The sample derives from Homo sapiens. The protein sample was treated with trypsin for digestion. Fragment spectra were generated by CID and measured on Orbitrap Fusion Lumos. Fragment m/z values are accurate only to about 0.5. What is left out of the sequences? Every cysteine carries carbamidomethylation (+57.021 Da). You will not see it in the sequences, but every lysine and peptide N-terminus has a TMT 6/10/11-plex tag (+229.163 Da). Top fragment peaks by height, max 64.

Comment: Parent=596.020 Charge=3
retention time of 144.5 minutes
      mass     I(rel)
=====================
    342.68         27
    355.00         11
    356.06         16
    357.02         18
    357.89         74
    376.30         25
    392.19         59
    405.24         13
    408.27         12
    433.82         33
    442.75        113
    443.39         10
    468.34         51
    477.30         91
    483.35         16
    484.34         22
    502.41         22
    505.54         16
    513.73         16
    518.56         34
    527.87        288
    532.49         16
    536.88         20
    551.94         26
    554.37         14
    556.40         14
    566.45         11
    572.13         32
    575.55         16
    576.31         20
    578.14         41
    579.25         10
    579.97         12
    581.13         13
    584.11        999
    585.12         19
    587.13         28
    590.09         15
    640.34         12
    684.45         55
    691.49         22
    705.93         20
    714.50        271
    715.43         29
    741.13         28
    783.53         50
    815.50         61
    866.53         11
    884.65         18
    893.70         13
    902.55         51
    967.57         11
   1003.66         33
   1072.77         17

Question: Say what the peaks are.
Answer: 714.50 -> y6; 357.89 -> y6^2+; 815.50 -> y7; 902.55 -> y8; 1003.66 -> y9; 502.41 -> y9^2+; 551.94 -> y10^2+; 684.45 -> b4; 783.53 -> b5; 691.49 -> b11^2+; 741.13 -> b12^2+; 477.30 -> b7-H2O^2+; 527.87 -> b8-H2O^2+; 442.75 -> y8-H2O^2+ or b6^2+; 715.43 -> y6 M+1

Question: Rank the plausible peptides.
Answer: LNVQVTSTPVIVMR (high, 99%)